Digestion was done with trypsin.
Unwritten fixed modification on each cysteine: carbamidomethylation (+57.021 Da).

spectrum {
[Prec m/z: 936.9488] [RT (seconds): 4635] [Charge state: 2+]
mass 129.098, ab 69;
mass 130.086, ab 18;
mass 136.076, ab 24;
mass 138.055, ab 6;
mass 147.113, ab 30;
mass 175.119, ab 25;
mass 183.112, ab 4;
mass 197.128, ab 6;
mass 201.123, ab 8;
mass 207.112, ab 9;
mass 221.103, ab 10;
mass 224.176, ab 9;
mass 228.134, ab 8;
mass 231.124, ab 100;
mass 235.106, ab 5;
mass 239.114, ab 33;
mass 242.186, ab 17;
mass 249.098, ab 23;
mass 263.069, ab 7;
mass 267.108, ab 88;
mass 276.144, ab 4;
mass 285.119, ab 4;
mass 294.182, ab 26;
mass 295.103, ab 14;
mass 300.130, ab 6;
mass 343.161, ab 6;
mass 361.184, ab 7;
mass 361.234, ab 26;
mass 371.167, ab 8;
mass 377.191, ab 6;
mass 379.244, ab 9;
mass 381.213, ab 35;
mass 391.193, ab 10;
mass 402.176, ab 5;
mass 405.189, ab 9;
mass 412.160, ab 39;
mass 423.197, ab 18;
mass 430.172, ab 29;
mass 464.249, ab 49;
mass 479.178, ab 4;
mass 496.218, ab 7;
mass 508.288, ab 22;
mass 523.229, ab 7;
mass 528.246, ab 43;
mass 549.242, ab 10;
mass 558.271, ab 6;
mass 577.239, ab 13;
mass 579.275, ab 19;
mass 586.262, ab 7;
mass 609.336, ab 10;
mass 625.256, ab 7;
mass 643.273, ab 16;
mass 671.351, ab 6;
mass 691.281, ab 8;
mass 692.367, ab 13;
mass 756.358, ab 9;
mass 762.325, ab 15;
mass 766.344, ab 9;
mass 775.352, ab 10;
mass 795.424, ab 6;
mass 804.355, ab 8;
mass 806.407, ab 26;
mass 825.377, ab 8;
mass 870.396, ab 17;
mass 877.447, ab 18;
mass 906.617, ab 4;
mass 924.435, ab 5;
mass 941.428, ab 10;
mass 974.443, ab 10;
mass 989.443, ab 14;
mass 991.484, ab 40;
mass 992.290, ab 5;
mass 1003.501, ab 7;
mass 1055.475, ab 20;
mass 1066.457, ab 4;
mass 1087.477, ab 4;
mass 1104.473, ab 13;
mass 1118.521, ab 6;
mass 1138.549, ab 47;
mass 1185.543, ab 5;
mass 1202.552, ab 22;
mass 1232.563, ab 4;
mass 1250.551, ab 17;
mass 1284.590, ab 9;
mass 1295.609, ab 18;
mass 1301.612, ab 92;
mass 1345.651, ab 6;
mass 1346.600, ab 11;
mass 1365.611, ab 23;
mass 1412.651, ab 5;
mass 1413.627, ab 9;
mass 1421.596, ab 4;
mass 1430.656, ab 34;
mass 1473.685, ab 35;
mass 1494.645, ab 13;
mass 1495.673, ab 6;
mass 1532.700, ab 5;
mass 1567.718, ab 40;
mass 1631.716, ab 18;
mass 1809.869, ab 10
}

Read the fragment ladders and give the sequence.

The precursor appears at m/z 936.9488 with charge 2+; its neutral mass is 1871.883 Da.

The y-ion series, read from the C-terminus, with a start of 19.018 (water plus a proton):
y1 147.113: +128.095 = K
y2 294.182: +147.069 = F
y3 381.213: +87.031 = S
y4 528.246: +147.033 = M(+15.99)
y5 643.273: +115.027 = D
y6 756.358: +113.085 = L/I
y7 870.396: +114.038 = N
y8 941.428: +71.032 = A
y9 1055.475: +114.047 = N
y10 1202.552: +147.077 = F
y11 1365.611: +163.059 = Y
y12 1494.645: +129.034 = E
y13 1631.716: +137.071 = H
From the last y ion to the intact peptide (MH+): 241.17 = possibly K + L/I

b series, N-terminal end first, starting from the mass of a proton (1.007):
b2 242.186: +241.179 = possibly K + L/I
b3 379.244: +137.058 = H
b4 508.288: +129.044 = E
b5 671.351: +163.063 = Y
b ion 1003.501: +332.150 = an unread stretch
b ion 1345.651: +342.150 = an unread stretch

These singly charged ions give only part of the sequence: [241.179]HEYFNANLDM[Oxidation]SFK. L stands for leucine or isoleucine, which have the same mass.

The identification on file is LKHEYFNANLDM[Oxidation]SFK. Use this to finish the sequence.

The gap of 241.179 is LK, calculated 241.179.
Calculated mass 1871.888 Da; observed 1871.883 Da.

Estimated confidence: very strong, 99%
Explained peaks: 130.086 y1-NH3; 136.076 imm Y; 147.113 y1; 224.176 b2-H2O; 242.186 b2; 294.182 y2; 300.130 internal-NAN; 343.161 internal-NLD; 361.234 b3-H2O; 379.244 b3; 381.213 y3; 412.160 internal-HEY-H2O; 430.172 internal-HEY; 464.249 y4-CH4SO; 496.218 internal-YFNA; 508.288 b4; 528.246 y4; 577.239 internal-HEYF; 579.275 y5-CH4SO; 625.256 y5-H2O; 643.273 y5; 671.351 b5; 756.358 y6; 806.407 y7-CH4SO; 870.396 y7; 941.428 y8; 991.484 y9-CH4SO; 1003.501 b8; 1055.475 y9; 1138.549 y10-CH4SO; 1202.552 y10; 1301.612 y11-CH4SO; 1345.651 b11; 1365.611 y11; 1430.656 y12-CH4SO; 1494.645 y12; 1567.718 y13-CH4SO; 1631.716 y13